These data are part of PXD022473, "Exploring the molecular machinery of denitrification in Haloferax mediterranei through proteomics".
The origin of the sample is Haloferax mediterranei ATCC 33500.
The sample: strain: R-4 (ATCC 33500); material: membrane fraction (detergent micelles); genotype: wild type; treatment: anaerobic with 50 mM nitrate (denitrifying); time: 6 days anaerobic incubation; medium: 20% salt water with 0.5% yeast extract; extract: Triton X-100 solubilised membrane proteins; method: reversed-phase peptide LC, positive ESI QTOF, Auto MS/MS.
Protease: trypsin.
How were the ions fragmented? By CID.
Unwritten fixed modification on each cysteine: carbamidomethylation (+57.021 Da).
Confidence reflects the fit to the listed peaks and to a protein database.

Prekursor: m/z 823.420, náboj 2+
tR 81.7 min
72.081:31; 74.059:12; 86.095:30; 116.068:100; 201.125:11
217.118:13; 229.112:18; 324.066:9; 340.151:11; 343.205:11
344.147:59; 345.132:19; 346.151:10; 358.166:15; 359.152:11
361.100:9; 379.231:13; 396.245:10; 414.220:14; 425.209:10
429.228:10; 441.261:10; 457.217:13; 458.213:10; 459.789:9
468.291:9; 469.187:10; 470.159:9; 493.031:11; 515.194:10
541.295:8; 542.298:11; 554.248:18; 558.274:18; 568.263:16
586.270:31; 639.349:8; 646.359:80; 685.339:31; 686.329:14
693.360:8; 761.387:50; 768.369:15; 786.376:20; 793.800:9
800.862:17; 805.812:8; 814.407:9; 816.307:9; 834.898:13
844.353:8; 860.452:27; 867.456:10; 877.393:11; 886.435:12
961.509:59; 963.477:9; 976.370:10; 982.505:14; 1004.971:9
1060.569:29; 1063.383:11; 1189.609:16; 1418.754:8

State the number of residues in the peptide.
15 residues.

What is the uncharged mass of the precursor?
1644.825 Da, which is the difference m/z − 1.00728 multiplied by 2.

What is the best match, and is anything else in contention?
* VEDIEVTVDPGAVFR (secure)

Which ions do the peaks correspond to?
y6 646.359; b3 344.147; y9 961.509; y7 761.387; b6 685.339; imm. V 72.081; b5 586.270; imm. L/I 86.095; y10 1060.569; y8 860.452; b7 786.376; a5 558.274; b2 229.112; b5-H2O 568.263; y11 1189.609; b7-H2O 768.369; b4 457.217; imm. T 74.059; a2 201.125; a4 429.228; b8-H2O 867.456; prec-H2O^2+ 814.407